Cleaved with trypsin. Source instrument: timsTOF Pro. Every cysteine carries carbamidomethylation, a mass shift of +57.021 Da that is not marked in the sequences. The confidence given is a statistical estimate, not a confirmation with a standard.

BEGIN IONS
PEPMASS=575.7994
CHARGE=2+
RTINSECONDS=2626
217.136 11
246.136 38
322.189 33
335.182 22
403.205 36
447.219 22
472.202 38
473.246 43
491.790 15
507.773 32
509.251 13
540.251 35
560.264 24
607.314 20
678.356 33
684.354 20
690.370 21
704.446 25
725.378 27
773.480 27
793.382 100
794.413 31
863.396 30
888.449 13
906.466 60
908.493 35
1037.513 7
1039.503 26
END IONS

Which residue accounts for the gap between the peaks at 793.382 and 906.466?
The gap comes to 113.084. The residue that fits is leucine or isoleucine (L/I), residue mass 113.084.

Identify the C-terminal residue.
Arginine (R)

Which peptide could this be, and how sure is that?
#1 LMIDAVADFR: 99%

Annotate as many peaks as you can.
217.14: a2; 322.19: y2; 473.25: b4; 607.31: y5; 678.36: y6; 793.38: y7; 888.45: y8-H2O; 906.47: y8; 1037.51: y9

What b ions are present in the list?
b4.

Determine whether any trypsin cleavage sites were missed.
None present.

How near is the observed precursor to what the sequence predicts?
The theoretical m/z is 575.7999, which gives an error of -0.9 ppm.